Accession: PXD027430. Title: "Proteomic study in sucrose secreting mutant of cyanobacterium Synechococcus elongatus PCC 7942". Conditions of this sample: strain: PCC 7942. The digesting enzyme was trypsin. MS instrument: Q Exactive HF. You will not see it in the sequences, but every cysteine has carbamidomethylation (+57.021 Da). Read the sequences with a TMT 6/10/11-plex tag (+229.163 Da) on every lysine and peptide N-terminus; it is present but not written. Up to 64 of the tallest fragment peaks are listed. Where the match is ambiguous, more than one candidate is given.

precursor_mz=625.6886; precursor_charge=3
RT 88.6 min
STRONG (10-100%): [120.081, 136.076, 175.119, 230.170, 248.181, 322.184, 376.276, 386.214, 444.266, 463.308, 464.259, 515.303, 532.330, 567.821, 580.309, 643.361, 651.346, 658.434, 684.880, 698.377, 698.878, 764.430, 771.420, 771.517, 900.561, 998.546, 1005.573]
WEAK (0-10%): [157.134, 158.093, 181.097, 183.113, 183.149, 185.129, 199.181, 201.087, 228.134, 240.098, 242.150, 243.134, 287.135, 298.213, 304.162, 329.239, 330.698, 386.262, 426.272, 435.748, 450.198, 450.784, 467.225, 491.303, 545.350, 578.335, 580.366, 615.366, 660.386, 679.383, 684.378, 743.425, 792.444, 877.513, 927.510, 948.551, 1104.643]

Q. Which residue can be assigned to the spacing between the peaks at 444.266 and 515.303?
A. A difference of 71.037 is observed; it matches alanine (A), residue mass 71.037.

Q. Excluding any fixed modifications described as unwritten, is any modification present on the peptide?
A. No modification to report.

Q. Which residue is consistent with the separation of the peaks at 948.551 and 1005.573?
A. The distance between the peaks is 57.022, which fits the residue mass of glycine (G), 57.021.

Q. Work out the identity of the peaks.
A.
| m/z | ion |
|---|---|
| 136.076 | imm(Y) |
| 157.134 | internal AL-CO |
| 158.093 | y1-NH3 |
| 175.119 | y1 |
| 185.129 | internal AL |
| 228.134 | internal QV |
| 230.170 | cleaved tag |
| 242.150 | internal GAL |
| 287.135 | y2-NH3 |
| 298.213 | internal ALI |
| 304.162 | y2 |
| 329.239 | b1 |
| 444.266 | b2 |
| 450.198 | y3-NH3 |
| 467.225 | y3 |
| 515.303 | b3 |
| 580.309 | y4 |
| 615.366 | a4 |
| 643.361 | b4 |
| 651.346 | y5 |
| 743.425 | a5 |
| 764.430 | y6 |
| 771.420 | b5 |
| 877.513 | y7 |
| 927.510 | b7 |
| 948.551 | y8 |
| 998.546 | b8 |
| 1005.573 | y9 |
| 1104.643 | y10 |

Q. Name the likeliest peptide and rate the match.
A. {"VDAQQVGALIALYER": "99%"}

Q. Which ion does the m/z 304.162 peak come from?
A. Identity of m/z 304.162: y2 - the last 2 residues (ER), charge 1+.

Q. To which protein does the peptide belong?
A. Glucose-6-phosphate isomerase (pgi, Q31LL0), residues 418 to 432.